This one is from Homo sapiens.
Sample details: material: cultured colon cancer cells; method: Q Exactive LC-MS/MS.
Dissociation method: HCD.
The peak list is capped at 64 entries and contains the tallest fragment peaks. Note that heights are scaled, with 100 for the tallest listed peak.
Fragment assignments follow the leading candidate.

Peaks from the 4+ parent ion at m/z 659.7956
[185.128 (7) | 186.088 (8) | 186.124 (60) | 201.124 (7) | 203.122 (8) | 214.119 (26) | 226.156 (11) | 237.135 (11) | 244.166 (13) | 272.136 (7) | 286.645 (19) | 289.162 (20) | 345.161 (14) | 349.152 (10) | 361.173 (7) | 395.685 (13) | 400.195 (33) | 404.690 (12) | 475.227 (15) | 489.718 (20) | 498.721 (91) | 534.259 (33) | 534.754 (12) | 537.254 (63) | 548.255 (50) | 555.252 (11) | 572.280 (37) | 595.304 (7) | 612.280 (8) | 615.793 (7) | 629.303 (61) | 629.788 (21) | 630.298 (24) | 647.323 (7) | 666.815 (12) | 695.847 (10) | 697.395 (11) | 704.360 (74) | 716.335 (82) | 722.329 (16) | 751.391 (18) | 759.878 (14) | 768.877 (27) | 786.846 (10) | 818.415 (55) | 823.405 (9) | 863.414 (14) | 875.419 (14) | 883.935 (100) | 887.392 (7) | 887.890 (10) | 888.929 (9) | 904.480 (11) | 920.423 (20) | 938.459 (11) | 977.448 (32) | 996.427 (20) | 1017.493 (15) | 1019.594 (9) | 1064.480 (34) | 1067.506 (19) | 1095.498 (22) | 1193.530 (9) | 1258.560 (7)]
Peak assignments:
186.088: int GQ
272.136: y2-NH3
286.645: y5^2+
289.162: y2
349.152: int YGQ
361.173: b6^2+
395.685: b7-H2O^2+
400.195: b3
404.690: b7^2+
475.227: y4
489.718: b9-H2O^2+
498.721: b9^2+
537.254: b4
548.255: b10^2+
555.252: y5-NH3
572.280: y5
612.280: y6-NH3
629.303: y6
629.788: b11^2+
716.335: y7
722.329: b13^2+
786.846: b14^2+
887.392: b17^2+
887.890: b17^2+ isotope
920.423: y9
977.448: y10
996.427: b9
1064.480: y11
1067.506: a10
1095.498: b10
1193.530: y12
1258.560: b11
ID: RQDHPSSMGVYGQESGGFSGPGENR
Estimated confidence: 0.99
Modifications: none
Chemical formula: C108H162N36O40S
Calculated monoisotopic mass: 2635.1470 Da
Precursor mass error: +2.4 ppm
Protein match: RNA-binding protein EWS (EWSR1, Q01844)
Protein positions: 268-292
Organism: Homo sapiens